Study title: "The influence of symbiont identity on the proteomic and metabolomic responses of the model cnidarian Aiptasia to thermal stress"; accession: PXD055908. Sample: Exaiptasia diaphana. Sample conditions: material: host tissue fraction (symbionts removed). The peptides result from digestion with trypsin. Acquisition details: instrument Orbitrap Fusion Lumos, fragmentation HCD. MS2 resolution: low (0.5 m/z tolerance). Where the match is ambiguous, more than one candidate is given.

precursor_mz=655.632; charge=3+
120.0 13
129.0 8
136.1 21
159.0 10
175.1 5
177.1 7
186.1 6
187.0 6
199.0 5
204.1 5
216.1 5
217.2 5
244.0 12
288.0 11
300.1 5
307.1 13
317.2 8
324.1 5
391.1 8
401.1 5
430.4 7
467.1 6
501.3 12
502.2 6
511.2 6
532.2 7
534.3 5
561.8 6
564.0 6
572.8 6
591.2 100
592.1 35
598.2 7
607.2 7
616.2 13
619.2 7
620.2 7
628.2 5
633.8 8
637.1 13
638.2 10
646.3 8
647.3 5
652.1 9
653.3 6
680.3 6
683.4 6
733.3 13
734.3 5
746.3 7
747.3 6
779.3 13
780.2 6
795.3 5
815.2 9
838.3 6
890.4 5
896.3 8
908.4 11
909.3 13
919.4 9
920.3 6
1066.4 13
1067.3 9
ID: [+57.0215]-FFDANYGGQEYDALAAR, probability 60%; FFD[+57.0215]ANYGGQEYDALAAR, probability 15%
Neutral mass: 1963.874 Da
Peak labels for the leading candidate: 120.0 imm. F, 136.1 imm. Y, 159.0 y3 2+, 175.1 y1, 177.1 a1, 300.1 y3-NH3, 317.2 y3, 324.1 a2, 467.1 b3, 501.3 y5, 616.2 y6, 652.1 b5, 779.3 y7, 780.2 y7 isotope, 815.2 b6, 896.3 b16 2+, 908.4 y8